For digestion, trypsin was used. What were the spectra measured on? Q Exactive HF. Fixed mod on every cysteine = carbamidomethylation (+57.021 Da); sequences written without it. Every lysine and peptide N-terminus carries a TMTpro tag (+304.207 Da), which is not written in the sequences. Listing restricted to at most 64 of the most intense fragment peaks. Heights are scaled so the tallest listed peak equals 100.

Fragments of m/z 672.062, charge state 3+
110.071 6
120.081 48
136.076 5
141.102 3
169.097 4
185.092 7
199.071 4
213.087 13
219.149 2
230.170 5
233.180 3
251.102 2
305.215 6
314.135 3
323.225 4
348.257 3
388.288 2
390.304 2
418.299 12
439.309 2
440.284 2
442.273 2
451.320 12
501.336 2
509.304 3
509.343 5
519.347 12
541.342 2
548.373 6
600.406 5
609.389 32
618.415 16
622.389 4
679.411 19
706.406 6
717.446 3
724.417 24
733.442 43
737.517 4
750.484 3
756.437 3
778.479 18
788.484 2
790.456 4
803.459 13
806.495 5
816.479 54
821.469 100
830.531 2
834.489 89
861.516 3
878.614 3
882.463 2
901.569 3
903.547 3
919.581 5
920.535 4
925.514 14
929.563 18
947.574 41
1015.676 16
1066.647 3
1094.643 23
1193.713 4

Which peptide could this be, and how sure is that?
LTVDTIFVPN[+0.9840]TGK - firm, 99%

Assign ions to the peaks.
120.08 is imm F, 185.09 is int PN[+0.9840]-CO, 213.09 is int PN[+0.9840], 305.22 is intact tag, 314.14 is int PN[+0.9840]T, 390.30 is a_1, 418.30 is b_1, 451.32 is y_1, 501.34 is b_2-H2O, 519.35 is b_2, 600.41 is b_3-H2O, 609.39 is y_3, 618.42 is b_3, 706.41 is y_4-H2O, 724.42 is y_4, 733.44 is b_4, 803.46 is y_5-H2O, 806.50 is a_5, 816.48 is b_5-H2O, 821.47 is y_5, 834.49 is b_5, 919.58 is a_6, 920.54 is y_6, 929.56 is b_6-H2O, 947.57 is b_6, 1066.65 is a_7, 1094.64 is b_7, 1193.71 is b_8

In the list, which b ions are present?
b1, b2, b3, b4, b5, b6, b7 and b8.